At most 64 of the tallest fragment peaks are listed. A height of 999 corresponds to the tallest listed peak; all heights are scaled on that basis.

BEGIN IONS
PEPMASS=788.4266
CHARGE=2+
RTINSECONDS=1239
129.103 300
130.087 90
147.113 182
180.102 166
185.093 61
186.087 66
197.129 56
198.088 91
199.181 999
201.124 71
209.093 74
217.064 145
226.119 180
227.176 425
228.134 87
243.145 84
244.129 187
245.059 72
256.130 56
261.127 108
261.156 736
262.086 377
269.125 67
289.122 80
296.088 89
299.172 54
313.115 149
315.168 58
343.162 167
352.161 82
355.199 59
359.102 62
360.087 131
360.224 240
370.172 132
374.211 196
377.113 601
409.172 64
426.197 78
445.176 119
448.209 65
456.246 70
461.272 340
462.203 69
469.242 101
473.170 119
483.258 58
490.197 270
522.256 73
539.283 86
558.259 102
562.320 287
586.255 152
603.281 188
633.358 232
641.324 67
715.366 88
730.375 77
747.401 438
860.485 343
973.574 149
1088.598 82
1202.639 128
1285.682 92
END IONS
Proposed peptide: LIM(ox)NDLLNATTVNK (0.99)
Elemental formula: C67H118N18O23S | Theoretical neutral mass: 1574.8338 Da | Error: +3.1 ppm | Explained intensity: 74% | Cleavages seen: 12 of 13 | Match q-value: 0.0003 | Measured neutral mass: 1574.839 Da | Stretches of unproven order: none
Assigned peaks: y1-H2O+ (129.103) | y1-NH3+ (130.087) | y1+ (147.113) | internal NA (186.087) | a2+ (199.181) | internal TV (201.124) | b2+ (227.176) | internal LN (228.134) | y2-H2O+ (243.145) | y2-NH3+ (244.129) | internal IM(ox) (261.127) | y2+ (261.156) | internal M(ox)N (262.086) | internal LNA (299.172) | internal TVN (315.168) | internal NDL (343.162) | y3+ (360.224) | b3+ (374.211) | internal M(ox)ND (377.113) | internal NDLL (456.246) | y4+ (461.272) | internal IM(ox)ND (490.197) | b5-CH4SO+ (539.283) | y5+ (562.320) | b5-NH3+ (586.255) | b5+ (603.281) | y6+ (633.358) | y7-NH3+ (730.375) | y7+ (747.401) | y8+ (860.485) | y9+ (973.574) | y10+ (1088.598) | y11+ (1202.639) | y12-CH4SO+ (1285.682)

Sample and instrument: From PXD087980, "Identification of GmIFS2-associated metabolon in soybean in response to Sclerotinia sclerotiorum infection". Biological source: Glycine max. Conditions of this sample: strain: Williams 82; material: stem; genotype: GmIFS2-YFP transgenic; treatment: Sclerotinia sclerotiorum infection; extract: anti-GFP co-immunoprecipitation. The digesting enzyme was trypsin. Recorded on Q Exactive.